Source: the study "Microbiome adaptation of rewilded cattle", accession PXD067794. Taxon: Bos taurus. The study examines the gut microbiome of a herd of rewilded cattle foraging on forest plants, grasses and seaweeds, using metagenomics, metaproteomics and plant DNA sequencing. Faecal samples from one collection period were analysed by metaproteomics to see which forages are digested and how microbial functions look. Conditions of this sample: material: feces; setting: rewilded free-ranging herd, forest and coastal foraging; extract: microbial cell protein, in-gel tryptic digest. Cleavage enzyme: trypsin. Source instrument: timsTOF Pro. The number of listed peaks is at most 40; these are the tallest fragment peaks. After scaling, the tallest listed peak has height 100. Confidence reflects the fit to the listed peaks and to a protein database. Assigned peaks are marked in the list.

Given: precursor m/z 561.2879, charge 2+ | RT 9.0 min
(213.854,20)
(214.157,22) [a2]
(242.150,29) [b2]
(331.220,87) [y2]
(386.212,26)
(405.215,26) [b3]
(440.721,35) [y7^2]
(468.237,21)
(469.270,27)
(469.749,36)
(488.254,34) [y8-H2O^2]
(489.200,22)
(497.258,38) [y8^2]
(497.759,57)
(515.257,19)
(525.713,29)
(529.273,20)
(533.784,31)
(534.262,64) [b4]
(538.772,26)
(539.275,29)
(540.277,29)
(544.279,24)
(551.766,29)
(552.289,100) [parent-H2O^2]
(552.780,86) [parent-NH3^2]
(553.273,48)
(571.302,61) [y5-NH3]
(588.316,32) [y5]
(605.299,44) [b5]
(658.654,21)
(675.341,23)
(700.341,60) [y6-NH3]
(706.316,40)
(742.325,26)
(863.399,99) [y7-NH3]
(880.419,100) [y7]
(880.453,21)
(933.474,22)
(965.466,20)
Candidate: (+57.02)-ALYEAGERR
How sure: 0.90
Next best: n/a
Mods: carbamidomethylation on the N-terminus
Chemical formula: C47H76N16O16
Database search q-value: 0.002
Measured neutral mass: 1120.561 Da